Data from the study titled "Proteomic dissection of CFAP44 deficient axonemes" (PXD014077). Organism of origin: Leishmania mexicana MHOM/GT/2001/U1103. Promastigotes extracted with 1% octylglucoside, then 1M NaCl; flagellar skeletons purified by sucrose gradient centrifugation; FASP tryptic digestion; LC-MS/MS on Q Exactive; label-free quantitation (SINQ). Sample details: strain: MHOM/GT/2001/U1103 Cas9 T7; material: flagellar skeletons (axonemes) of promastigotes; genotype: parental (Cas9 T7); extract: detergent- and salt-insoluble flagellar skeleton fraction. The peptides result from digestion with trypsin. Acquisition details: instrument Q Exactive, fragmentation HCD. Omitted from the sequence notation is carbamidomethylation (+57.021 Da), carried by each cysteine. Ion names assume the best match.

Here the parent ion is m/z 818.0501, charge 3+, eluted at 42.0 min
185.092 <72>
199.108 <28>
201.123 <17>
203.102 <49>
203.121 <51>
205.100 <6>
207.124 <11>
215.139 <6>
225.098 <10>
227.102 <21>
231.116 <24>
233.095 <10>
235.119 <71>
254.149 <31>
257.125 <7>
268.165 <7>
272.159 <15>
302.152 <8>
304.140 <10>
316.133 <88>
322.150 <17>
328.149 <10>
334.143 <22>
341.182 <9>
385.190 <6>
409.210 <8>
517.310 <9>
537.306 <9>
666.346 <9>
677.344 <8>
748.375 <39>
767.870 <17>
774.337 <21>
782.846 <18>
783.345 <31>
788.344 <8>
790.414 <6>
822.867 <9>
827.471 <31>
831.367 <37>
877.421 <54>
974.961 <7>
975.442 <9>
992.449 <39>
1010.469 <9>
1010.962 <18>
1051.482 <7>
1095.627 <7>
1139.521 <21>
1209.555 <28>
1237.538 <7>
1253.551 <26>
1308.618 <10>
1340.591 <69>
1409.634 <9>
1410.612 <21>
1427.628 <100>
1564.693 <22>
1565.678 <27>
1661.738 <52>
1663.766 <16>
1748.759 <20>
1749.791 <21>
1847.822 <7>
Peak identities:
m/z 517.310: y4
m/z 677.344: y5 +C
m/z 748.375: y6 +A
m/z 877.421: y7 +E
m/z 992.449: y8 +D
m/z 1139.521: y9 +F
m/z 1253.551: y10 +N
m/z 1340.591: y11 +S
m/z 1427.628: y12 +S
m/z 1564.693: y13 +H
m/z 782.846: y13++
m/z 1661.738: y14 +P
m/z 831.367: y14++
m/z 1748.759: y15 +S
m/z 1847.822: y16 +V
m/z 974.961: y17++ +T
m/z 1010.469: y18++ +A
m/z 203.102: b2 +TT
m/z 334.143: b3 +M
m/z 788.344: b15++
m/z 1409.634: y12-H2O
m/z 1410.612: y12-NH3
m/z 774.337: y13-NH3++
m/z 822.867: y14-NH3++
m/z 1051.482: y19-NH3++
m/z 185.092: b2-H2O
m/z 316.133: b3-H2O
m/z 201.123: int TV
m/z 203.121: int MV-CO
m/z 205.100: int TM-CO
m/z 207.124: int PH-CO
m/z 215.139: int TL
m/z 225.098: int HS
m/z 231.116: int MV
m/z 233.095: int TM
m/z 235.119: int PH
m/z 254.149: int VAT-H2O
m/z 272.159: int VAT
m/z 302.152: int MVA
m/z 304.140: int SPH-H2O
m/z 322.150: int SPH
m/z 783.345: y13++ iso1
m/z 1010.962: y18++ iso1
Likeliest peptide: TTMVATVSPHSSNFDEACQTLR 0.99
PTMs: only the fixed ones; Elemental formula: C101H162N30O37S2; Precursor mass error: +5.1 ppm; Backbone bonds with an ion: 17 of 21; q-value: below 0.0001; Taxon: Leishmania mexicana; Order not fixed by the main ion series: Q19-R22
Another precursor seems to contribute: TPEVDDEALEKFDK (2+), giving b2 199.108, b3 328.149, y3 409.210, y4 537.306, y5 666.346